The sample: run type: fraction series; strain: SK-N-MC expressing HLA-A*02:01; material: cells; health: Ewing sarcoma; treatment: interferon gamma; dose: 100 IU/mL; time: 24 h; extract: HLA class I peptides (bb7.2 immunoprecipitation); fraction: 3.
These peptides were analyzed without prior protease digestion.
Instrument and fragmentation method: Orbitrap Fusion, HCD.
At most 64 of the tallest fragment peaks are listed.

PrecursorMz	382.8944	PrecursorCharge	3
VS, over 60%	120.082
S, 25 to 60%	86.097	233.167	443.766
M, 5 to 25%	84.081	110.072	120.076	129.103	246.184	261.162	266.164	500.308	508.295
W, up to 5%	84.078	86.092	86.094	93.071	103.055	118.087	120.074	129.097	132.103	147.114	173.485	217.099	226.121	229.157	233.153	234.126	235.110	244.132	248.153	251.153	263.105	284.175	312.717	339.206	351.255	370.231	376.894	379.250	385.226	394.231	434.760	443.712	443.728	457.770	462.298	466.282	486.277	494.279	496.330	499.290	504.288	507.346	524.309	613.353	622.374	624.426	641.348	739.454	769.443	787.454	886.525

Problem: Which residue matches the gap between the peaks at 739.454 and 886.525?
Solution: The separation is 147.071, consistent with phenylalanine (F) at residue mass 147.068.

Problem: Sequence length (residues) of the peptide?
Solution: The peptide is 9 residues long.

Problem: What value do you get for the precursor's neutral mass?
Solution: The calculation (m/z − 1.00728) × 3 returns 1145.661 Da.

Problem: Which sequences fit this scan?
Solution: FIFDKLHKV
Certainty: confident, 99%
Could also be: -

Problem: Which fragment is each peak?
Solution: y1 +V = 118.087 | y2 +K = 246.184 | y4 +LH = 496.330 | y5 +K = 624.426 | y5^2 = 312.717 | y6 +D = 739.454 | y6^2 = 370.231 | y7 +F = 886.525 | y7^2 = 443.766 | y8^2 +I = 500.308 | b2 +FI = 261.162 | y2-NH3 = 229.157 | y7-H2O^2 = 434.760 | a2 = 233.167 | parent-H2O^3 = 376.894 | internal FD-CO = 235.110 | internal DK = 244.132 | internal LH = 251.153 | internal FD = 263.105 | internal HK = 266.164 | internal KLH = 379.250 | internal DKLH = 494.279 | internal IFDK = 504.288 | internal KLHK = 507.346 | imm. K-NH3 = 84.081 | imm. L/I = 86.097 | imm. H = 110.072 | imm. F = 120.082

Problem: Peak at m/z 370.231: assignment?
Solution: The annotation at m/z 370.231 is y6^2, which stands for the last 6 residues (DKLHKV), charge 2+.

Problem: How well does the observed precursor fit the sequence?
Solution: The mass error is +1.4 ppm, as the calculated m/z is 382.8938.

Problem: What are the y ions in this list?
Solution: y1, y2, y4, y5, y6, y7 and y8.

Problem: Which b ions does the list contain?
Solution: b2.